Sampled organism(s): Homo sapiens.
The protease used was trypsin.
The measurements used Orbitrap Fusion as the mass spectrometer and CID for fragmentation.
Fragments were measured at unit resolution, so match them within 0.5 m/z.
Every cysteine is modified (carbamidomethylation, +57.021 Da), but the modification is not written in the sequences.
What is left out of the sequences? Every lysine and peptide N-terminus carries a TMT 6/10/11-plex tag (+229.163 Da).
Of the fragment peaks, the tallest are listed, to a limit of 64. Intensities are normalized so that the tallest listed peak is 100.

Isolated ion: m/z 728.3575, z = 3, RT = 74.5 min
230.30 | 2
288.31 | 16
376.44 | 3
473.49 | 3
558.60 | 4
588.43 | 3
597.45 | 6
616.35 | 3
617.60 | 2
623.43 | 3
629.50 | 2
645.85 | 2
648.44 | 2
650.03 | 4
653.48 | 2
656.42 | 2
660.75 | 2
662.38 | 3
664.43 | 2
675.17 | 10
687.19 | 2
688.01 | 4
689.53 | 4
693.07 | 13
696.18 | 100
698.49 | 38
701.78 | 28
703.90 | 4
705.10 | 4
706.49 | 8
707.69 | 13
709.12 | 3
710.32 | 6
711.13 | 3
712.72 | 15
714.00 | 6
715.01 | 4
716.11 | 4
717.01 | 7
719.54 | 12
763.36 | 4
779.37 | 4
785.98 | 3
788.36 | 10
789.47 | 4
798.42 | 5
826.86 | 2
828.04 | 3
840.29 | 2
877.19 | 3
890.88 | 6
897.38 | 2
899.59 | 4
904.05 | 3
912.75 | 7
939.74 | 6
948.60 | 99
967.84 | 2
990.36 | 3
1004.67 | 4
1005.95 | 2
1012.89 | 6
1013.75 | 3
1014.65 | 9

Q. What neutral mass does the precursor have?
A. Multiplying (m/z − 1.00728) by 3 gives a neutral mass of 2182.051 Da.

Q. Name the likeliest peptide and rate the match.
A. EAWYREESDSLGQDLR
Certainty: 99%
Other contenders: none close

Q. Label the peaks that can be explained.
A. 288.31 y2; 788.36 y7; 779.37 b4; 698.49 b9^2; 948.60 b14^2; 789.47 y7 iso1

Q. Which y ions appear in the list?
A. y2 and y7.

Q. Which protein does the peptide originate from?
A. Death-associated protein kinase 3 (DAPK3, O43293), residues 364 to 379.